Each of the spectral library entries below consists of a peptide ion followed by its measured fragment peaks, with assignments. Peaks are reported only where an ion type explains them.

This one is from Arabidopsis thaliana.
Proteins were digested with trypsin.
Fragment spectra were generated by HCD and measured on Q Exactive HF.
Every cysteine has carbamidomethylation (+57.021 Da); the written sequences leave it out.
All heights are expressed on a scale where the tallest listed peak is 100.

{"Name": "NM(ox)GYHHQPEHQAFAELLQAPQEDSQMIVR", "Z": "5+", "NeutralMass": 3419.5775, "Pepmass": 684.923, "mz": [101.071,104.053,175.119,226.119,242.150,274.187,319.107,355.161,387.271,470.186,518.311,592.790,593.286,598.587,601.795,636.281,637.310,646.370,733.404,797.334,832.854,848.431,897.376,953.920,977.473,1010.462,1105.528,1202.583], "y": [28,11,19,36,17,18,11,15,18,17,25,13,28,39,91,26,17,9,22,12,15,27,100,77,36,25,14,35], "assignment": ["immonium Q","immonium M","y1","int(QP)","int(LQ)","y2","b3","int(QPE)","y3","int(PQED)","y4","y10-H2O++","y10-NH3++","b15+++","y10++","b16+++","y11++","y5","y6","b13++","b14++","y7","b15++","b16++","y8","b17++","y9","y10"]}
Confidence: probable, 95%